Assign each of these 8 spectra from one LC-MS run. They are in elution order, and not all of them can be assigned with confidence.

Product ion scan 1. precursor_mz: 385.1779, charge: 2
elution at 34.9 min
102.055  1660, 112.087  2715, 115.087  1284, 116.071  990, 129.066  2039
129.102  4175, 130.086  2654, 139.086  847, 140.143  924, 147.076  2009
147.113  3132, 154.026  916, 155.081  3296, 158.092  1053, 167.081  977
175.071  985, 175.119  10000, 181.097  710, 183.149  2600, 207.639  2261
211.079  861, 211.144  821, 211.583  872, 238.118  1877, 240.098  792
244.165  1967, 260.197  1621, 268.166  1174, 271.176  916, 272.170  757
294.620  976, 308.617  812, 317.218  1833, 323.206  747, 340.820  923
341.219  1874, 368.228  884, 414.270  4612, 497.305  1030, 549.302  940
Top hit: SST(ph)PGLK, 0.85 / SS(ph)TPGLK, 0.05
Localization is not certain.
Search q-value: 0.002 | Residues whose order the peaks leave open: none
Annotation (best match):
102.055  1660 "unknown", 112.087  2715 "unknown", 115.087  1284 "unknown", 116.071  990 "unknown", 129.066  2039 "unknown"
129.102  4175 "y1-H2O", 130.086  2654 "y1-NH3", 139.086  847 "unknown", 140.143  924 "unknown", 147.076  2009 "a2"
147.113  3132 "y1", 154.026  916 "unknown", 155.081  3296 "unknown", 158.092  1053 "unknown", 167.081  977 "unknown"
175.071  985 "b2", 175.119  10000 "unknown", 181.097  710 "unknown", 183.149  2600 "unknown", 207.639  2261 "y4++"
211.079  861 "unknown", 211.144  821 "unknown", 211.583  872 "unknown", 238.118  1877 "unknown", 240.098  792 "unknown"
244.165  1967 "unknown", 260.197  1621 "y2", 268.166  1174 "internal-PGL", 271.176  916 "unknown", 272.170  757 "unknown"
294.620  976 "unknown", 308.617  812 "unknown", 317.218  1833 "y3", 323.206  747 "unknown", 340.820  923 "unknown"
341.219  1874 "unknown", 368.228  884 "unknown", 414.270  4612 "y4", 497.305  1030 "y5-H3PO4", 549.302  940 "unknown"

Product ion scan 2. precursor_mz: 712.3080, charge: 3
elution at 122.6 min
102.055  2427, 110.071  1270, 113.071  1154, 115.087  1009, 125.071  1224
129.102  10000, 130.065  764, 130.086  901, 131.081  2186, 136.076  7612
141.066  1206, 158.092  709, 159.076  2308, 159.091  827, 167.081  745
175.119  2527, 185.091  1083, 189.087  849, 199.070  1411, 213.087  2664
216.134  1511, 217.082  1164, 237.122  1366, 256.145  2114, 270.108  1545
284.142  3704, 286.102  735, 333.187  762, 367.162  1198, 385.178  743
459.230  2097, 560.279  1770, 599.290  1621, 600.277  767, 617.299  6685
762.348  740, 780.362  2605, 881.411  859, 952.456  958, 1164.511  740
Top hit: ASESSKPWPDATYGTGS(ph)ASR, 0.80 / ASESSKPWPDATYGT(ph)GSASR, 0.05
Localization is not certain.
Annotation (best match):
102.055  2427 "imm. E", 110.071  1270 "unknown", 113.071  1154 "unknown", 115.087  1009 "unknown", 125.071  1224 "unknown"
129.102  10000 "unknown", 130.065  764 "unknown", 130.086  901 "unknown", 131.081  2186 "a2", 136.076  7612 "imm. Y"
141.066  1206 "b2-H2O", 158.092  709 "y1-NH3", 159.076  2308 "b2", 159.091  827 "imm. W", 167.081  745 "unknown"
175.119  2527 "y1", 185.091  1083 "internal-PD-CO", 189.087  849 "internal-SE-CO", 199.070  1411 "internal-SE-H2O", 213.087  2664 "internal-PD"
216.134  1511 "internal-SK", 217.082  1164 "internal-SE", 237.122  1366 "unknown", 256.145  2114 "unknown", 270.108  1545 "b3-H2O"
284.142  3704 "unknown", 286.102  735 "unknown", 333.187  762 "y3", 367.162  1198 "unknown", 385.178  743 "unknown"
459.230  2097 "y5-H3PO4", 560.279  1770 "y6-H3PO4", 599.290  1621 "unknown", 600.277  767 "unknown", 617.299  6685 "y7-H3PO4"
762.348  740 "unknown", 780.362  2605 "y8-H3PO4", 881.411  859 "y9-H3PO4", 952.456  958 "b9-H2O", 1164.511  740 "y12-H3PO4"

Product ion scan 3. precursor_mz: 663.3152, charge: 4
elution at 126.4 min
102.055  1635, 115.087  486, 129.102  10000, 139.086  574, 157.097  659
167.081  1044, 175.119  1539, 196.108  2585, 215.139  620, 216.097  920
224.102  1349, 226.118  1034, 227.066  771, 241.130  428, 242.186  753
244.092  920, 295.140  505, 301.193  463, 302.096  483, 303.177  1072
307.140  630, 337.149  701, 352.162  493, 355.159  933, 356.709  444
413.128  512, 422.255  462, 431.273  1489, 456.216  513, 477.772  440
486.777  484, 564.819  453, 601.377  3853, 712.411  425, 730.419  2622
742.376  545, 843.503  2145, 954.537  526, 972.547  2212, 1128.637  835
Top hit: IKNENTEGS(ph)PQEDGVELEGLKQR, 0.80 / IKNENT(ph)EGSPQEDGVELEGLKQR, 0.10
Localization is not certain.
Annotation (best match):
102.055  1635 "imm. E", 115.087  486 "unknown", 129.102  10000 "internal-GV-CO", 139.086  574 "unknown", 157.097  659 "internal-GV"
167.081  1044 "unknown", 175.119  1539 "y1", 196.108  2585 "unknown", 215.139  620 "unknown", 216.097  920 "internal-NT"
224.102  1349 "unknown", 226.118  1034 "internal-PQ", 227.066  771 "unknown", 241.130  428 "unknown", 242.186  753 "b2"
244.092  920 "internal-NE", 295.140  505 "unknown", 301.193  463 "y5++", 302.096  483 "internal-EDG", 303.177  1072 "y2"
307.140  630 "unknown", 337.149  701 "internal-PQE-H2O", 352.162  493 "unknown", 355.159  933 "internal-PQE", 356.709  444 "y6-H2O++"
413.128  512 "unknown", 422.255  462 "y7++", 431.273  1489 "y3", 456.216  513 "unknown", 477.772  440 "y8-H2O++"
486.777  484 "y8++", 564.819  453 "y10++", 601.377  3853 "y5", 712.411  425 "y6-H2O", 730.419  2622 "y6"
742.376  545 "y13-NH3++", 843.503  2145 "y7", 954.537  526 "y8-H2O", 972.547  2212 "y8", 1128.637  835 "y10"

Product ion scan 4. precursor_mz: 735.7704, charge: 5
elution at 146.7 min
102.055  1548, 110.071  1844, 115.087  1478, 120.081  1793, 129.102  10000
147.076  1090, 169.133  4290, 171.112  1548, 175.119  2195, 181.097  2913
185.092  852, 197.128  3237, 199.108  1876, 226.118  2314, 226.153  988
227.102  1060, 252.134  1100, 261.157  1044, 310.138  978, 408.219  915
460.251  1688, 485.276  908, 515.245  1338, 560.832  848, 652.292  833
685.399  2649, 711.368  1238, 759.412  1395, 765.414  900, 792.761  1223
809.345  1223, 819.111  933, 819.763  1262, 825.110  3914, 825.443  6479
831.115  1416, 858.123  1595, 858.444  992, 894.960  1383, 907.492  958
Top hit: SSVKT(ph)PEPVVPTAPELRPSTSTDRPVT(ph)PKPTSR, 0.25 / SS(ph)VKTPEPVVPTAPELRPSTSTDRPVT(ph)PKPTSR, 0.10 / S(ph)SVKTPEPVVPTAPELRPSTSTDRPVT(ph)PKPTSR, 0.10
Localization is not certain.
Annotation (best match):
102.055  1548 "imm. E", 110.071  1844 "unknown", 115.087  1478 "unknown", 120.081  1793 "unknown", 129.102  10000 "unknown"
147.076  1090 "a2", 169.133  4290 "unknown", 171.112  1548 "unknown", 175.119  2195 "y1", 181.097  2913 "unknown"
185.092  852 "unknown", 197.128  3237 "unknown", 199.108  1876 "unknown", 226.118  2314 "unknown", 226.153  988 "unknown"
227.102  1060 "unknown", 252.134  1100 "unknown", 261.157  1044 "unknown", 310.138  978 "unknown", 408.219  915 "unknown"
460.251  1688 "y4", 485.276  908 "b5-H3PO4", 515.245  1338 "unknown", 560.832  848 "y10-H3PO4++", 652.292  833 "unknown"
685.399  2649 "y6", 711.368  1238 "b7-H3PO4", 759.412  1395 "unknown", 765.414  900 "unknown", 792.761  1223 "unknown"
809.345  1223 "b7", 819.111  933 "unknown", 819.763  1262 "unknown", 825.110  3914 "unknown", 825.443  6479 "unknown"
831.115  1416 "unknown", 858.123  1595 "unknown", 858.444  992 "unknown", 894.960  1383 "unknown", 907.492  958 "b9-H3PO4"

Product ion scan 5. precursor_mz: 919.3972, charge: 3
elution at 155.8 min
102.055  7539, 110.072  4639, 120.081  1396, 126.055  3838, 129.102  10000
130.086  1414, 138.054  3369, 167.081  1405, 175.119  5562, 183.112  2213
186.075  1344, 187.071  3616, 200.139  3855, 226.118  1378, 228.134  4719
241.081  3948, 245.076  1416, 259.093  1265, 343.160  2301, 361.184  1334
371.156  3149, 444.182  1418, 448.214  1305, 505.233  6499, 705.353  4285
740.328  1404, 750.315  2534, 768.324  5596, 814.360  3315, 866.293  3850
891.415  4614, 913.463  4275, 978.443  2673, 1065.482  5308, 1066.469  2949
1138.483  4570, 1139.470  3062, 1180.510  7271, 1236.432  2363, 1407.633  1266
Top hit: (pyro)-QT(ph)SNRSEPSGEINIDSSGETVGSGER, 0.35 / (pyro)-QTS(ph)NRSEPSGEINIDSSGETVGSGER, 0.35 / (pyro)-QTSNRS(ph)EPSGEINIDSSGETVGSGER, 0.20
Localization is not certain.
Annotation (best match):
102.055  7539 "imm. E", 110.072  4639 "unknown", 120.081  1396 "unknown", 126.055  3838 "unknown", 129.102  10000 "unknown"
130.086  1414 "unknown", 138.054  3369 "unknown", 167.081  1405 "unknown", 175.119  5562 "y1", 183.112  2213 "unknown"
186.075  1344 "unknown", 187.071  3616 "internal-GE", 200.139  3855 "internal-IN-CO", 226.118  1378 "unknown", 228.134  4719 "internal-IN"
241.081  3948 "unknown", 245.076  1416 "unknown", 259.093  1265 "unknown", 343.160  2301 "internal-NID", 361.184  1334 "y3"
371.156  3149 "internal-EPSG", 444.182  1418 "unknown", 448.214  1305 "y4", 505.233  6499 "y5", 705.353  4285 "y7"
740.328  1404 "unknown", 750.315  2534 "unknown", 768.324  5596 "b7-H3PO4", 814.360  3315 "unknown", 866.293  3850 "b7"
891.415  4614 "y9", 913.463  4275 "unknown", 978.443  2673 "y10", 1065.482  5308 "y11", 1066.469  2949 "unknown"
1138.483  4570 "b11-H3PO4", 1139.470  3062 "unknown", 1180.510  7271 "y12", 1236.432  2363 "b11", 1407.633  1266 "y14"

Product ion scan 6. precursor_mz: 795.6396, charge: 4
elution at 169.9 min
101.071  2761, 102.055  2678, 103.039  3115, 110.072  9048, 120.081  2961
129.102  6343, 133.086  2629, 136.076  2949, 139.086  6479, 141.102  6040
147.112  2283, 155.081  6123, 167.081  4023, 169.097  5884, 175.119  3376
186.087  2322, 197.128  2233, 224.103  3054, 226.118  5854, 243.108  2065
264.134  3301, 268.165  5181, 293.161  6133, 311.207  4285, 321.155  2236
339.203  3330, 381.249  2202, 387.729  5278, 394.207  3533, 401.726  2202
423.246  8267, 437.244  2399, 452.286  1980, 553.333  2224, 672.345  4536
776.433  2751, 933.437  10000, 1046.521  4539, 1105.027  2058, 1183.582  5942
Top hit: APGLITPGS(ph)PPPAQQNQYVHISSSPQNTGR, 0.85
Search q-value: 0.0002 | Residues whose order the peaks leave open: A1-P2, P7-V19, P25-G29
Annotation:
101.071  2761 "imm. Q", 102.055  2678 "unknown", 103.039  3115 "unknown", 110.072  9048 "imm. H", 120.081  2961 "unknown"
129.102  6343 "unknown", 133.086  2629 "unknown", 136.076  2949 "imm. Y", 139.086  6479 "unknown", 141.102  6040 "a2"
147.112  2283 "unknown", 155.081  6123 "internal-PG", 167.081  4023 "unknown", 169.097  5884 "b2", 175.119  3376 "y1"
186.087  2322 "unknown", 197.128  2233 "unknown", 224.103  3054 "unknown", 226.118  5854 "b3", 243.108  2065 "internal-QN"
264.134  3301 "unknown", 268.165  5181 "internal-PGL", 293.161  6133 "unknown", 311.207  4285 "a4", 321.155  2236 "unknown"
339.203  3330 "b4", 381.249  2202 "internal-PGLI", 387.729  5278 "unknown", 394.207  3533 "internal-PPAQ", 401.726  2202 "unknown"
423.246  8267 "unknown", 437.244  2399 "unknown", 452.286  1980 "b5", 553.333  2224 "b6", 672.345  4536 "y6"
776.433  2751 "b9-H3PO4", 933.437  10000 "y9", 1046.521  4539 "y10", 1105.027  2058 "unknown", 1183.582  5942 "y11"

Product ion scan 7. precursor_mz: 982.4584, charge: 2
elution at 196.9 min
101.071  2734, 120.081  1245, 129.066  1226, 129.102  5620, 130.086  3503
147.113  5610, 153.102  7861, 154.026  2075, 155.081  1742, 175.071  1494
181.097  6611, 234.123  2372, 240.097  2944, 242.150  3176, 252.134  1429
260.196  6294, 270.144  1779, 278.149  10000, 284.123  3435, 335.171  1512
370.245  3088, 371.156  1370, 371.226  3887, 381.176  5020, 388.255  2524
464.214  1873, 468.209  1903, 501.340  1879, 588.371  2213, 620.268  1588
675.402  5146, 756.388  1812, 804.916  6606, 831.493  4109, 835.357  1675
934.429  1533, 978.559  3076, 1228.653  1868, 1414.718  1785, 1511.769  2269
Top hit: SST(ph)PPGESYFGVSSLQLK, 0.90 / SS(ph)TPPGESYFGVSSLQLK, 0.05
Localization is not certain.
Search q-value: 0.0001 | Residues whose order the peaks leave open: G6-E7, S8-Y9, G11-V12
Annotation (best match):
101.071  2734 "imm. Q", 120.081  1245 "imm. F", 129.066  1226 "unknown", 129.102  5620 "y1-H2O", 130.086  3503 "y1-NH3"
147.113  5610 "y1", 153.102  7861 "unknown", 154.026  2075 "unknown", 155.081  1742 "internal-PG", 175.071  1494 "b2"
181.097  6611 "unknown", 234.123  2372 "unknown", 240.097  2944 "unknown", 242.150  3176 "internal-LQ", 252.134  1429 "internal-PPG"
260.196  6294 "y2", 270.144  1779 "unknown", 278.149  10000 "unknown", 284.123  3435 "internal-PGE", 335.171  1512 "unknown"
370.245  3088 "y3-H2O", 371.156  1370 "internal-PGES", 371.226  3887 "y3-NH3", 381.176  5020 "internal-PPGE", 388.255  2524 "y3"
464.214  1873 "unknown", 468.209  1903 "internal-PPGES", 501.340  1879 "y4", 588.371  2213 "y5", 620.268  1588 "unknown"
675.402  5146 "y6", 756.388  1812 "y14++", 804.916  6606 "y15++", 831.493  4109 "y8", 835.357  1675 "unknown"
934.429  1533 "unknown", 978.559  3076 "y9", 1228.653  1868 "y11", 1414.718  1785 "y13", 1511.769  2269 "y14"

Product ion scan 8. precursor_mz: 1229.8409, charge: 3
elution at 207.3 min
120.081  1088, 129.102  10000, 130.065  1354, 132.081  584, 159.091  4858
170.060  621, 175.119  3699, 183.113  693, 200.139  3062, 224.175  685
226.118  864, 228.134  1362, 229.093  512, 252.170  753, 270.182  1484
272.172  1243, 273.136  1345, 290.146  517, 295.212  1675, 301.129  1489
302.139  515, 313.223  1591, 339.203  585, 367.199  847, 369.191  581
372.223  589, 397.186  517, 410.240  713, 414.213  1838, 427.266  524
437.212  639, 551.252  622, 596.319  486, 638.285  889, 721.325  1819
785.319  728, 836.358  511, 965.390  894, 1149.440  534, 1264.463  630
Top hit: AKLNWLSVDFNNWKDWEDDS(ph)DEDM(ox)SNFDR, 0.55 / AKLNWLS(ph)VDFNNWKDWEDDSDEDM(ox)SNFDR, 0.35
Localization is not certain.
Annotation (best match):
120.081  1088 "imm. F", 129.102  10000 "unknown", 130.065  1354 "unknown", 132.081  584 "unknown", 159.091  4858 "imm. W"
170.060  621 "unknown", 175.119  3699 "y1", 183.113  693 "b2-NH3", 200.139  3062 "b2", 224.175  685 "unknown"
226.118  864 "unknown", 228.134  1362 "internal-LN", 229.093  512 "internal-NN", 252.170  753 "unknown", 270.182  1484 "unknown"
272.172  1243 "unknown", 273.136  1345 "internal-NW-CO", 290.146  517 "y2", 295.212  1675 "b3-H2O", 301.129  1489 "internal-NW"
302.139  515 "unknown", 313.223  1591 "b3", 339.203  585 "unknown", 367.199  847 "unknown", 369.191  581 "unknown"
372.223  589 "unknown", 397.186  517 "unknown", 410.240  713 "b4-NH3", 414.213  1838 "internal-LNW", 427.266  524 "b4"
437.212  639 "y3", 551.252  622 "y4", 596.319  486 "b5-NH3", 638.285  889 "y5", 721.325  1819 "y6-CH4SO"
785.319  728 "y6", 836.358  511 "y7-CH4SO", 965.390  894 "y8-CH4SO", 1149.440  534 "unknown", 1264.463  630 "unknown"

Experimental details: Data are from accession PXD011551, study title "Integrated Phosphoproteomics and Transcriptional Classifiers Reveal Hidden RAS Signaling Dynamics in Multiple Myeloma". The analysed material came from Homo sapiens. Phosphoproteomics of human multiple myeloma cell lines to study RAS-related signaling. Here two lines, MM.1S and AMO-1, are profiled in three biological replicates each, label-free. The digest was prepared with trypsin. Fragmentation: HCD; instrument: Q Exactive Plus.